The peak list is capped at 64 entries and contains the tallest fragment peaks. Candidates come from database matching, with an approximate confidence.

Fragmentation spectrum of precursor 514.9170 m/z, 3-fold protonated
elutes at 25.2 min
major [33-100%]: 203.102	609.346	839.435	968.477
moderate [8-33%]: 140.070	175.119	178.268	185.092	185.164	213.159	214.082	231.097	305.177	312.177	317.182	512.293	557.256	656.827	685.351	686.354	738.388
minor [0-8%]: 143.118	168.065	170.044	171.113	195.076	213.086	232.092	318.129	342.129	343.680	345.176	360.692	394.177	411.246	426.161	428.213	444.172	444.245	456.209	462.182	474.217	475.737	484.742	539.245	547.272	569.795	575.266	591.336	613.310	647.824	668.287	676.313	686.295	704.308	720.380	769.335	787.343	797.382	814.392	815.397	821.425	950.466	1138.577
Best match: TESSGIETEPTVHR
Probability: 99%
Other possibilities: n/a
Modified residues: none
Molecular formula: C63H103N19O26
Calculated mass: 1541.7322 Da
Precursor mass error: -1.9 ppm
Matched intensity: 74%
Bonds covered: 12 of 13
Protein: Erythrocyte membrane protein band 4.1 like 3 (EPB41L3, A0A2I3LM92)
Observed mass: 1541.729 Da
Order not fixed by the main ion series: T1-E2
Identified fragments: {"internal-GI-CO": 143.118, "internal-GI": 171.113, "y1": 175.119, "a2": 203.102, "b2-H2O": 213.086, "internal-SSG-H2O": 214.082, "b2": 231.097, "internal-SSG": 232.092, "y5++": 305.177, "y2": 312.177, "b3": 318.129, "internal-SSGI": 345.176, "y6-H2O++": 360.692, "y3": 411.246, "b5-H2O": 444.172, "b5": 462.182, "y8-H2O++": 475.737, "y8++": 484.742, "y4": 512.293, "a6": 547.272, "b6-H2O": 557.256, "y10++": 569.795, "b6": 575.266, "y5-H2O": 591.336, "y5": 609.346, "y11++": 613.310, "y12-H2O++": 647.824, "y12++": 656.827, "a7": 676.313, "b7-H2O": 686.295, "b7": 704.308, "y6-H2O": 720.380, "y6": 738.388, "b8-H2O": 787.343, "y7-H2O": 821.425, "y7": 839.435, "y8-H2O": 950.466, "y8": 968.477, "y10": 1138.577}

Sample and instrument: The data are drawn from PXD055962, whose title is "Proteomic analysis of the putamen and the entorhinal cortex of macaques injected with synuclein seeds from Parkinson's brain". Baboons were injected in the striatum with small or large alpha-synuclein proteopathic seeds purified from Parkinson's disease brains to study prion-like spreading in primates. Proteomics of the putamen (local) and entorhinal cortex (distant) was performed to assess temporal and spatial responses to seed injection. Experimental condition: organism: Papio (baboon). The sample was digested using trypsin. Fragmentation by HCD; spectra measured on Orbitrap Fusion Lumos.